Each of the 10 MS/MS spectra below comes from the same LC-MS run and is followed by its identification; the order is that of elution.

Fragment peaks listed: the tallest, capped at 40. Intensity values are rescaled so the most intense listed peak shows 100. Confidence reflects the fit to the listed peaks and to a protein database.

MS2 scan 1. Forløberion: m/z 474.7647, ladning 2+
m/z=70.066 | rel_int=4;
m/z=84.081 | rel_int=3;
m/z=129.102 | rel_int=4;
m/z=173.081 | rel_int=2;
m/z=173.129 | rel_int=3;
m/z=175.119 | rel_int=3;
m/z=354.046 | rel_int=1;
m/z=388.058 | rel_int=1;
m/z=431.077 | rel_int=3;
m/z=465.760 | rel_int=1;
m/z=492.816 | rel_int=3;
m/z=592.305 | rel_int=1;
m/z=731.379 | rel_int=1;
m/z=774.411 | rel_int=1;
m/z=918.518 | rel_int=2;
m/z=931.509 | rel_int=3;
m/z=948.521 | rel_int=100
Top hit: SIRTASASR [90%]
Mods: none | Share of listed intensity explained: 82% | Protein: Keratin, type II cytoskeletal 7 (KRT7, P08729) | Taxon: Homo sapiens | Observed mass: 947.515 Da
Marked peaks: 173.13 = a2 | 175.12 = y1 | 465.76 = prec-H2O++ | 592.31 = y6 | 731.38 = y7-NH3 | 774.41 = b8 | 948.52 = prec

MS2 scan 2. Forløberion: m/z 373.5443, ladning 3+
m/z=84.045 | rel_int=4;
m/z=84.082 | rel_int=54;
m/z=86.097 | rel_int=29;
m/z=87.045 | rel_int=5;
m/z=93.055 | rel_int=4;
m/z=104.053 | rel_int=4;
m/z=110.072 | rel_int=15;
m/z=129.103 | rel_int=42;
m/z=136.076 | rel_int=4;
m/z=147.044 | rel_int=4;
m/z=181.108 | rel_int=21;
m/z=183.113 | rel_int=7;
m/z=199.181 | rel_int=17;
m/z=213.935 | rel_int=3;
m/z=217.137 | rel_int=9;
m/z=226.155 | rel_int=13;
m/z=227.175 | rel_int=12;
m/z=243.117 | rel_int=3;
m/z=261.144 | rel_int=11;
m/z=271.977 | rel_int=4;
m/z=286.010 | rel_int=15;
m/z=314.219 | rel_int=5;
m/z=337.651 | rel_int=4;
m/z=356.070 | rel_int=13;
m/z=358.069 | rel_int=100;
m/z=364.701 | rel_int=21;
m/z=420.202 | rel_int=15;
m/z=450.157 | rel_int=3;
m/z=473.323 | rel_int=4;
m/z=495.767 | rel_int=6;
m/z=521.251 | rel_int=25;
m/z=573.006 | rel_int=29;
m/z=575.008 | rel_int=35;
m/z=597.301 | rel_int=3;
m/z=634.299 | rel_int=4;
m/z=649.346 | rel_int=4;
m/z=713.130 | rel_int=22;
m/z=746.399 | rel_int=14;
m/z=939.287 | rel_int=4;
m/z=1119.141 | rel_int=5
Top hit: KMLPKTMNR [99%]
Mods: none | Share of listed intensity explained: 29% | Protein: Erbin (ERBIN, Q96RT1) | Taxon: Homo sapiens | Observed mass: 1117.611 Da
Marked peaks: 84.08 = K-NH3 immonium | 86.10 = L/I immonium | 104.05 = M immonium | 243.12 = b2-NH3 | 364.70 = y6-H2O++ | 420.20 = y3 | 495.77 = y8++ | 521.25 = y4 | 649.35 = y5 | 746.40 = y6

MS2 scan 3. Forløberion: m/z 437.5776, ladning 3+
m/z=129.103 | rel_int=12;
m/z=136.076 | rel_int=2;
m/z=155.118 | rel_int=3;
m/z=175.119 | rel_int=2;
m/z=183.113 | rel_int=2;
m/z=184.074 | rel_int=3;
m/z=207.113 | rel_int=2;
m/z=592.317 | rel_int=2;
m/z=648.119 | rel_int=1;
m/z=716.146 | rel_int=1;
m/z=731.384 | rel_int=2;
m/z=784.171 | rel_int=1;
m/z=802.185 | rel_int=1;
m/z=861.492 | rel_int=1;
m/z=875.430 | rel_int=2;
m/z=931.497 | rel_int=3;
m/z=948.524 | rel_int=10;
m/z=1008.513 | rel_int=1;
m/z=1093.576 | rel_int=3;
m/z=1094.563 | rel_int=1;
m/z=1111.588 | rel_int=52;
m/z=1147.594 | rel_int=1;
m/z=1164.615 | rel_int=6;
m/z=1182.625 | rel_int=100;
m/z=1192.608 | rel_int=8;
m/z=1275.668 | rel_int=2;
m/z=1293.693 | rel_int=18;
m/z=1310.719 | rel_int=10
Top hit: KAYSIRTASASR [90%]
Mods: none | Share of listed intensity explained: 77% | Protein: Keratin, type II cytoskeletal 7 (KRT7, P08729) | Taxon: Homo sapiens | Observed mass: 1309.711 Da
Marked peaks: 136.08 = Y immonium | 175.12 = y1 | 183.11 = b2-NH3 | 731.38 = y7-NH3 | 861.49 = y8 | 931.50 = y9-NH3 | 948.52 = y9 | 1093.58 = y10-H2O | 1094.56 = y10-NH3 | 1111.59 = y10 | 1164.62 = y11-H2O | 1182.63 = y11 | 1310.72 = prec

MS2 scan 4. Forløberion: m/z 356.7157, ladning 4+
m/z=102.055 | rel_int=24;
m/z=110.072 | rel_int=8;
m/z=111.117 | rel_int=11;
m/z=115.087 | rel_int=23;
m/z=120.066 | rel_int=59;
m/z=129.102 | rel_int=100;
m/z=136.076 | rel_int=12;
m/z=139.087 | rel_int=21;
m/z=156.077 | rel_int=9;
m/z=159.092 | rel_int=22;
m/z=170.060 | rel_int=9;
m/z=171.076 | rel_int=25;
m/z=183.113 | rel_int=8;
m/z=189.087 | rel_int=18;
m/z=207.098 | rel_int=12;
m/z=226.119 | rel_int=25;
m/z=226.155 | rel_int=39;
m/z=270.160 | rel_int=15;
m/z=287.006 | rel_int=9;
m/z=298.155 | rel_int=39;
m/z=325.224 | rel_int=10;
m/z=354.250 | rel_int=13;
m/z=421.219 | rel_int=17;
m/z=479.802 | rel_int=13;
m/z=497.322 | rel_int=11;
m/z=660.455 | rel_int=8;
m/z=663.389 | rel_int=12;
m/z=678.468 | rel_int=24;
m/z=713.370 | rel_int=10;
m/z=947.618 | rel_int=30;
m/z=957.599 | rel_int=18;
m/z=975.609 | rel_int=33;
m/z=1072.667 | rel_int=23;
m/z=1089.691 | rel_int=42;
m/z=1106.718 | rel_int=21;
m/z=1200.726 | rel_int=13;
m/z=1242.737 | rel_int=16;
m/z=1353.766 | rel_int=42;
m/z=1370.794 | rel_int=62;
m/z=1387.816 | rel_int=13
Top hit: KWPKKPKVPQST [90%]
Mods: none | Share of listed intensity explained: 36% | Protein: Ribosomal L1 domain-containing protein 1 (RSL1D1, O76021) | Taxon: Homo sapiens | Observed mass: 1422.834 Da
Marked peaks: 102.06 = y1-H2O | 120.07 = y1 | 159.09 = W immonium | 189.09 = y2-H2O | 207.10 = y2 | 298.16 = b2-NH3 | 325.22 = PKV internal | 354.25 = PKK internal | 678.47 = PKKPKV internal | 975.61 = b8-NH3 | 1072.67 = b9-NH3 | 1089.69 = b9 | 1200.73 = b10-NH3

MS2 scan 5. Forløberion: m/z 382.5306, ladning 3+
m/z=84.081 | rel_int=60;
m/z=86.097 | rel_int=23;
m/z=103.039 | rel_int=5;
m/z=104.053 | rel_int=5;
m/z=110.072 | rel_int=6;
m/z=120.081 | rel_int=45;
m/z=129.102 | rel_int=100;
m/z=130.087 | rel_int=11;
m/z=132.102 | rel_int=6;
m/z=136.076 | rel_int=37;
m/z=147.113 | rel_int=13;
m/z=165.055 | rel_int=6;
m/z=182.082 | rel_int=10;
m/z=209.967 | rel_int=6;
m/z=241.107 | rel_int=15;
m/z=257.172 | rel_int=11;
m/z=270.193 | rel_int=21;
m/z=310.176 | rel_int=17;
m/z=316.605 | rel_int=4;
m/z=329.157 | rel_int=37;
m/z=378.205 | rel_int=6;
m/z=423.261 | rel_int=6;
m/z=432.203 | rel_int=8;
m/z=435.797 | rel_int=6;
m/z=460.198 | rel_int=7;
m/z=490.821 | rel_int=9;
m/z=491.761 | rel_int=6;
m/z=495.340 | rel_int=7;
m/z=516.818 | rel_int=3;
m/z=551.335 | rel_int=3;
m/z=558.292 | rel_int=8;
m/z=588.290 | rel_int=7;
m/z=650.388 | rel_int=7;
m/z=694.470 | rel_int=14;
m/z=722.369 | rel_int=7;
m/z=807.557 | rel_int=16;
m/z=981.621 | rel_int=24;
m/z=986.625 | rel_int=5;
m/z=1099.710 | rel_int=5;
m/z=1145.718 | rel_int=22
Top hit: GRDMKTFKY [99%]
Mods: none | Share of listed intensity explained: 39% | Protein: Protein RRP5 homolog (PDCD11, Q14690) | Taxon: Homo sapiens | Observed mass: 1144.570 Da
Marked peaks: 84.08 = K-NH3 immonium | 104.05 = M immonium | 120.08 = F immonium | 136.08 = Y immonium | 182.08 = y1 | 310.18 = y2 | 329.16 = b3 | 432.20 = a4 | 460.20 = b4 | 558.29 = y4 | 588.29 = b5

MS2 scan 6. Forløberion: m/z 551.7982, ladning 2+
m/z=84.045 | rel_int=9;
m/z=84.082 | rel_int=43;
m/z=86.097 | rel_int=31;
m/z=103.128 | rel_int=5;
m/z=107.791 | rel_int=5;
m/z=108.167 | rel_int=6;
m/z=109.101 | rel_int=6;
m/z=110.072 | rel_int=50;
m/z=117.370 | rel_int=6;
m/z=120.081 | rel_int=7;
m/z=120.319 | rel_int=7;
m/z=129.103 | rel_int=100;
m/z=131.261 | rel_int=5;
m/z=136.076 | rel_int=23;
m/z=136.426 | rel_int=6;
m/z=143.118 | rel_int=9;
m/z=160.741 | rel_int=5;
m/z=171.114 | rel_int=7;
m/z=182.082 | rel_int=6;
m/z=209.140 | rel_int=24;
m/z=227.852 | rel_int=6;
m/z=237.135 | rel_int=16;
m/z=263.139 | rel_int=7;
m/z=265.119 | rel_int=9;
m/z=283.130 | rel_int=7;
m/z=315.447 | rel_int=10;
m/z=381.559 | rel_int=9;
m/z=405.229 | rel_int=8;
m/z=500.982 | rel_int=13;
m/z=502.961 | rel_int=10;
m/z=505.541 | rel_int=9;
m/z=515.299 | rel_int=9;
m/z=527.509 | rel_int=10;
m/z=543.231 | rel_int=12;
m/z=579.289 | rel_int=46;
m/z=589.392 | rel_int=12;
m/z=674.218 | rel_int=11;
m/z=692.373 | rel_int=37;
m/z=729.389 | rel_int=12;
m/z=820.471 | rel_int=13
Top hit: HVENVIKTY [99%]
Mods: none | Share of listed intensity explained: 50% | Protein: Serine/threonine-protein kinase LATS2 (LATS2, Q9NRM7) | Taxon: Homo sapiens | Observed mass: 1101.582 Da
Marked peaks: 84.05 = E-H2O immonium | 84.08 = K-NH3 immonium | 86.10 = L/I immonium | 110.07 = H immonium | 136.08 = Y immonium | 182.08 = y1 | 209.14 = a2 | 237.14 = b2 | 265.12 = y2-H2O | 283.13 = y2 | 579.29 = b5 | 692.37 = b6 | 820.47 = b7

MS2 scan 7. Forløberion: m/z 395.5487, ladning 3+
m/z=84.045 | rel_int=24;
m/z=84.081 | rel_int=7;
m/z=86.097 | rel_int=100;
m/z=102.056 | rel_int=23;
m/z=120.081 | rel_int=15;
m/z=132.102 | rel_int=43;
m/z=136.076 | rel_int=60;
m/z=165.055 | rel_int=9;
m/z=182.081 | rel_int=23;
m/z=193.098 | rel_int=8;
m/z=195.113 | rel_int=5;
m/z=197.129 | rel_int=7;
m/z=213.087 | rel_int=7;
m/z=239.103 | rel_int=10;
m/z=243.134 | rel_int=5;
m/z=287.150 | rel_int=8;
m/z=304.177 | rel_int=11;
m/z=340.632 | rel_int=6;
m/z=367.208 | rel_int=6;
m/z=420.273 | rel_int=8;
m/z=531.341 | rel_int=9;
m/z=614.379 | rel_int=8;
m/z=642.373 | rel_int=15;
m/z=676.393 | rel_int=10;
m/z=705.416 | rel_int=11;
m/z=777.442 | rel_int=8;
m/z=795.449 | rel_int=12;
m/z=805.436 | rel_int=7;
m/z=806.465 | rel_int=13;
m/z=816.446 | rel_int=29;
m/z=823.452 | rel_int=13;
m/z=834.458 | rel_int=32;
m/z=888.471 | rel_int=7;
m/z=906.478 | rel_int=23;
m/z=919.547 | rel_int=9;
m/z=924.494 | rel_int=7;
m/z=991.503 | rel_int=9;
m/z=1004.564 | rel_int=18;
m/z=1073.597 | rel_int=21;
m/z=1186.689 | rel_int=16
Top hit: FRVKYETEL [99%]
Mods: none | Share of listed intensity explained: 57% | Protein: Keratin, type I cytoskeletal 18 (KRT18, P05783) | Taxon: Homo sapiens | Observed mass: 1183.624 Da
Marked peaks: 84.05 = E-H2O immonium | 84.08 = K-NH3 immonium | 86.10 = L/I immonium | 102.06 = E immonium | 120.08 = F immonium | 132.10 = y1 | 136.08 = Y immonium | 243.13 = y2-H2O | 287.15 = b2-NH3 | 304.18 = b2 | 531.34 = b4 | 676.39 = b5-H2O | 795.45 = a6 | 805.44 = b6-H2O | 823.45 = b6 | 906.48 = b7-H2O | 924.49 = b7

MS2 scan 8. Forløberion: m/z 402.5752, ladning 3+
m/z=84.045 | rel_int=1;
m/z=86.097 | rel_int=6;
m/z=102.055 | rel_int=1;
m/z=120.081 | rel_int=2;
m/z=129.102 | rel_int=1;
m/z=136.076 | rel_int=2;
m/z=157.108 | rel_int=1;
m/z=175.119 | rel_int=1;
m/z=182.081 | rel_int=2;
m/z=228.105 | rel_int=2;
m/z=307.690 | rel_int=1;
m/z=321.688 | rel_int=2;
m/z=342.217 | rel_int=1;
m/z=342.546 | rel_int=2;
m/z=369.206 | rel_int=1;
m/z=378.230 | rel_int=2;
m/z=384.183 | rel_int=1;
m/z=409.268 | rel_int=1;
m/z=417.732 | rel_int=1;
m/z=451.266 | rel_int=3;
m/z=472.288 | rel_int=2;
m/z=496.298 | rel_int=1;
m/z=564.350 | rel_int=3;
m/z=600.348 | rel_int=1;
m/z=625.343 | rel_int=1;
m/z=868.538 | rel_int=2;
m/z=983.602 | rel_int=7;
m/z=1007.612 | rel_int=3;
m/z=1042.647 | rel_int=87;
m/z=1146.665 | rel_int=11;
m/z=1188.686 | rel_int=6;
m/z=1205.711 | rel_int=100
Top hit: RRLSELLRY [90%]
Mods: none | Share of listed intensity explained: 51% | Protein: Heat shock protein HSP 90-beta (HSP90AB1, P08238) | Taxon: Homo sapiens | Observed mass: 1204.704 Da
Marked peaks: 84.05 = E-H2O immonium | 86.10 = L/I immonium | 102.06 = E immonium | 136.08 = Y immonium | 157.11 = b2++ | 182.08 = y1 | 321.69 = b5++ | 378.23 = b6++ | 409.27 = b3-NH3 | 451.27 = y3 | 496.30 = b4-NH3 | 564.35 = y4 | 625.34 = b5-NH3 | 868.54 = b7 | 1007.61 = b8-NH3 | 1205.71 = prec

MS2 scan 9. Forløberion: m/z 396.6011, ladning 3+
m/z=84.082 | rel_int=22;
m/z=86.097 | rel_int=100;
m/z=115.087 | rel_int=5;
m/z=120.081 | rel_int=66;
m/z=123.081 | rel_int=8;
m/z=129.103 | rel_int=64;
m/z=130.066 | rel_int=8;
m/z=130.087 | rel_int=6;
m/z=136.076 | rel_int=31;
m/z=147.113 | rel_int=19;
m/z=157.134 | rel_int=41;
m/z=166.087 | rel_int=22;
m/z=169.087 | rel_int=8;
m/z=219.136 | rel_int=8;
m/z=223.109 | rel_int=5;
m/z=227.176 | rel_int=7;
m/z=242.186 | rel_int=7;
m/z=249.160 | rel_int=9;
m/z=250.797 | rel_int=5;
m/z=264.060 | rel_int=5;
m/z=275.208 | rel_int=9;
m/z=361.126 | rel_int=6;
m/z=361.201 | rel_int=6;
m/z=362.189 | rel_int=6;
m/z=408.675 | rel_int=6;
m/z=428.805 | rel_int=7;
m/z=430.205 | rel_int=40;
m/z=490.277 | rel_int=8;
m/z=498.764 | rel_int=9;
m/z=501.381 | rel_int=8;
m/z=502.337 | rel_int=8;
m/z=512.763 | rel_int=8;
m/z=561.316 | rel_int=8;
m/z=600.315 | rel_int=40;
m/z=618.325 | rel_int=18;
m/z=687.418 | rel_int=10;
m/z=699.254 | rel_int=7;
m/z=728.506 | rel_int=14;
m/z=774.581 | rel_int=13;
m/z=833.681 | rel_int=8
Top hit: ALFKNLLLKK [99%]
Mods: none | Share of listed intensity explained: 57% | Protein: Signal transducer and activator of transcription 6 (STAT6, P42226) | Taxon: Homo sapiens | Observed mass: 1186.781 Da
Marked peaks: 84.08 = K-NH3 immonium | 86.10 = L/I immonium | 120.08 = F immonium | 129.10 = y1-H2O | 130.09 = y1-NH3 | 147.11 = y1 | 157.13 = a2 | 227.18 = LL internal | 242.19 = LK internal | 275.21 = y2 | 428.81 = y7++ | 501.38 = y4 | 502.34 = y8++ | 687.42 = b6 | 728.51 = y6

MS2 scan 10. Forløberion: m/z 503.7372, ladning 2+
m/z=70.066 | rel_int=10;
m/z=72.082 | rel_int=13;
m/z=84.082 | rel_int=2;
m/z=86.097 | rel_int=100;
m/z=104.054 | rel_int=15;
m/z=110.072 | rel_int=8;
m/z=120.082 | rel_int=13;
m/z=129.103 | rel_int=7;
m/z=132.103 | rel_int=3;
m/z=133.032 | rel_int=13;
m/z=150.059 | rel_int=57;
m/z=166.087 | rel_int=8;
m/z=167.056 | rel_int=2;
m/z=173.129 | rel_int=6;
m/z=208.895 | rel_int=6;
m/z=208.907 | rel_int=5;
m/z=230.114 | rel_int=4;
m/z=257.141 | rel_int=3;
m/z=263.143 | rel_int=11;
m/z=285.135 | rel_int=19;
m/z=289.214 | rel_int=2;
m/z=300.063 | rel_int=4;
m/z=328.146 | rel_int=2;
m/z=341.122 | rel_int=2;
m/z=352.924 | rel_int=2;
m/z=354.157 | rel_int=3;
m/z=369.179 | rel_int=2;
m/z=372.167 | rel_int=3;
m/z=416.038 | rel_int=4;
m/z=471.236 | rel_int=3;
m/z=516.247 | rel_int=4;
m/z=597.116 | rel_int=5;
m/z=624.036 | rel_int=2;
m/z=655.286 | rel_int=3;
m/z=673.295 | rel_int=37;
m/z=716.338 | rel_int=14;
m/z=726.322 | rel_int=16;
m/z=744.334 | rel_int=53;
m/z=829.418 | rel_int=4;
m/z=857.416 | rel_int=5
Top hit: HFSVSDALM [99%]
Mods: none | Share of listed intensity explained: 81% | Protein: Death-inducer obliterator 1 (DIDO1, Q9BTC0) | Taxon: Homo sapiens | Observed mass: 1005.460 Da
Marked peaks: 72.08 = V immonium | 86.10 = L/I immonium | 104.05 = M immonium | 110.07 = H immonium | 120.08 = F immonium | 150.06 = y1 | 257.14 = a2 | 263.14 = y2 | 285.14 = b2 | 328.15 = b6-H2O++ | 354.16 = b3-H2O | 372.17 = b3 | 471.24 = b4 | 655.29 = b6-H2O | 673.30 = b6 | 716.34 = a7 | 726.32 = b7-H2O | 744.33 = b7 | 829.42 = a8 | 857.42 = b8

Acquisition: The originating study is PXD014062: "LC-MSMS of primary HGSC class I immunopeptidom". Organism: Homo sapiens. Recorded for this sample: material: ovarian tumor tissue; clinical group: high-grade serous ovarian carcinoma; extract: MHC class I immunoprecipitated peptides (W6/32). Keep in mind that nobody digested this sample with a protease before measuring it. Mass spectrometer used: Q Exactive HF.